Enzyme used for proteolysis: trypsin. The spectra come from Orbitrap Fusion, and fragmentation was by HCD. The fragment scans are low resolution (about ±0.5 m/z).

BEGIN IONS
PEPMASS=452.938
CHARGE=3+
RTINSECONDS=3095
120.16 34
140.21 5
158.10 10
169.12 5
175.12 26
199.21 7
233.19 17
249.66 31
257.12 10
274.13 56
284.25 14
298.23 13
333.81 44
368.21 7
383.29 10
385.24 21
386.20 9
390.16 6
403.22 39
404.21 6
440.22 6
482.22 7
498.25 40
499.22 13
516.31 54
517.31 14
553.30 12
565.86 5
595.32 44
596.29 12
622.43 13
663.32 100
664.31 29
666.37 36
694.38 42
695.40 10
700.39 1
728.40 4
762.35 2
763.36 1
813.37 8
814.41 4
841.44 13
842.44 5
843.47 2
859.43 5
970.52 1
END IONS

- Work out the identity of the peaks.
  175.12: y1 +R; 274.13: y2 +V; 403.22: y3 +E; 516.31: y4 +L; 663.32: y5 +F; 762.35: y6 +V; 859.43: y7 +P; 565.86: y9^2 +RD; 622.43: y10^2 +L; 383.29: b3 +ILR; 498.25: b4 +D; 249.66: b4^2; 595.32: b5 +P; 298.23: b5^2; 694.38: b6 +V; 841.44: b7 +F; 158.10: y1-NH3; 257.12: y2-NH3; 385.24: y3-H2O; 199.21: a2; 120.16: imm F; 404.21: y3 13C; 517.31: y4 13C; 596.29: b5 13C; 664.31: y5 13C; 695.40: b6 13C; 763.36: y6 13C

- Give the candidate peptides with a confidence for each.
  ILRDPVFLEVR
Estimated probability: 0.99

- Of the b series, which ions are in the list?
  b3, b4, b5, b6 and b7.

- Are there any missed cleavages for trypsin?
  1; cleavage was missed after R3.